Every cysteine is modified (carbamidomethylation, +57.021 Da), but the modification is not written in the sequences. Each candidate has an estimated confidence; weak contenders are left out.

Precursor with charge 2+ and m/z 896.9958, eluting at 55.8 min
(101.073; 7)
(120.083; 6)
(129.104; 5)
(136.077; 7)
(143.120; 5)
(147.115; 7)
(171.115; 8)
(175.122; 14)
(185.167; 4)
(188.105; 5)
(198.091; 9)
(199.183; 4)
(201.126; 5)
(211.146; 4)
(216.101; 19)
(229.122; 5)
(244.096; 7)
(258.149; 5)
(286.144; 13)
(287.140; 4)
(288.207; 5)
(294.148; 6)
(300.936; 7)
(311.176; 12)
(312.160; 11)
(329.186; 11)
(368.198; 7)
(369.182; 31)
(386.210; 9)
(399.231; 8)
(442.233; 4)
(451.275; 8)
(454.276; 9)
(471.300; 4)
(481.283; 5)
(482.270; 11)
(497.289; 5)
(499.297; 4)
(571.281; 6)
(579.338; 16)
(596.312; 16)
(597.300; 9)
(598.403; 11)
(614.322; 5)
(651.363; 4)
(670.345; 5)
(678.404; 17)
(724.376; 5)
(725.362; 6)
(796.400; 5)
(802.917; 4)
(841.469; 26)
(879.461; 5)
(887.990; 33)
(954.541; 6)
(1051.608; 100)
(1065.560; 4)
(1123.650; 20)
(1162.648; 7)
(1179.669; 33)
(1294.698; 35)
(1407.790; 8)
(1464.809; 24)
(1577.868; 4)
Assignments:
y1 175.122
y2 288.207
y3 451.275
y4 579.338
y5 678.404
y6 841.469
y8 1051.608
y9 1179.669
y10 1294.698
y11 1407.790
y12 1464.809
b2 216.101
b3 329.186
b4 386.210
b5 499.297
b6 614.322
y9-NH3 1162.648
b2-H2O 198.091
b3-H2O 311.176
b3-NH3 312.160
b4-H2O 368.198
b4-NH3 369.182
b5-H2O 481.283
b5-NH3 482.270
b6-H2O 596.312
b6-NH3 597.300
b7-H2O 724.376
b7-NH3 725.362
a1 101.073
a2 188.105
a5 471.300
parent-H2O²⁺ 887.990
int. LG-CO 143.120
int. LG 171.115
int. SL 201.126
int. PI 211.146
int. LD 229.122
int. DQ 244.096
int. SLG 258.149
int. GLD 286.144
int. LGLD 399.231
imm Y 136.077
Candidate: QSLGLDQPIYVQYIR [99%]
Mods: none
Calculated monoisotopic mass: 1791.9519 Da
Precursor mass error: +14.0 ppm
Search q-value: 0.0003
Protein: ABC transporter permease (appB, A0A1D2LCJ2)
Residues: 53-67
Order not shown by the fragments: Q1-S2, P8-I9

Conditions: The peptides come from proteins digested with trypsin. MS/MS on Q Exactive HF-X, fragmentation by HCD.